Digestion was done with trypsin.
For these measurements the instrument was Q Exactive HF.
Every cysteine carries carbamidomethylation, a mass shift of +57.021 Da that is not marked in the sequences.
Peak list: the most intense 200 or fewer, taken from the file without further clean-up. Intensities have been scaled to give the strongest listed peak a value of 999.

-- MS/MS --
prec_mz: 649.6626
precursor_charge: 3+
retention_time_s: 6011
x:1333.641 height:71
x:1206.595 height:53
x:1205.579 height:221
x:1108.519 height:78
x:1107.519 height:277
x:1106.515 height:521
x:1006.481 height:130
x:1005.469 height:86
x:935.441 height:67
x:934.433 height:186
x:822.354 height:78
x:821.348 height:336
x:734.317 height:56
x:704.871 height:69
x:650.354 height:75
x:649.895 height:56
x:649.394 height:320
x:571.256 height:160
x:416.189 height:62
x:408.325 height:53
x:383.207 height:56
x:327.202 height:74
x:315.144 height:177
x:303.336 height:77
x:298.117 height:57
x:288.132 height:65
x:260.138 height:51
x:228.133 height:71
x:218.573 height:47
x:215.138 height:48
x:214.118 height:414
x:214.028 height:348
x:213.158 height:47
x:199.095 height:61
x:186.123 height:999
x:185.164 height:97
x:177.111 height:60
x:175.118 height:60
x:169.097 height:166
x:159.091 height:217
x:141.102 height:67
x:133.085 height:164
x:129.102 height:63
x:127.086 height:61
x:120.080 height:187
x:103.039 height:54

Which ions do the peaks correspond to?
159.091: immonium W, 175.118: y1, 185.164: internal VI-CO, 186.123: a2, 213.158: internal VI, 214.118: b2, 215.138: internal IT, 228.133: internal QV, 260.138: internal TW-CO, 288.132: internal TW, 315.144: internal WQ, 327.202: b3, 416.189: internal TWQ, 571.256: y5, 734.317: y6, 821.348: y7, 822.354: y7 iso1, 934.433: y8, 935.441: y8 iso1, 1005.469: y9, 1106.515: y10, 1107.519: y10 iso1, 1108.519: y10 iso2, 1205.579: y11, 1333.641: y12

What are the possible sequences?
NVITWQVTAISYGSHDR
Conf.: 0.99
Not ruled out: -

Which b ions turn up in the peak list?
b2 and b3.

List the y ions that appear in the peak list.
y1, y5, y6, y7, y8, y9, y10, y11 and y12.